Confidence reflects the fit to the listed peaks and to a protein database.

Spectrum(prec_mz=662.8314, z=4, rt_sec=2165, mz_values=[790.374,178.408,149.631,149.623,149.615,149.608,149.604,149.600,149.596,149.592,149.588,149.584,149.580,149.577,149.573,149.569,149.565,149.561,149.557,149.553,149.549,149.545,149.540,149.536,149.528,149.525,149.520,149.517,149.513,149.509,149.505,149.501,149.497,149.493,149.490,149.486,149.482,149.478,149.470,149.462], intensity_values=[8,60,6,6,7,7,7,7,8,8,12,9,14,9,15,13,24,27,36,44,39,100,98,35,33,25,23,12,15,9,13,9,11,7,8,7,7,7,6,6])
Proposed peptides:
1. FSHLAADTIINGGATSHLAPTDPADR | tentative, 45%
Identified fragments: 790.37 y(16)²⁺

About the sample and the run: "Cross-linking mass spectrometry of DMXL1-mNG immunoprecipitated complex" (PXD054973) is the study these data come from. organism=Homo sapiens. Recorded for this sample: strain: U2OS; material: cells; genotype: DMXL1-mNeonGreen tagged; extract: anti-mNeonGreen immunoprecipitate, DSSO cross-linked peptides. Protease: trypsin. Measured on Orbitrap Fusion Lumos (HCD).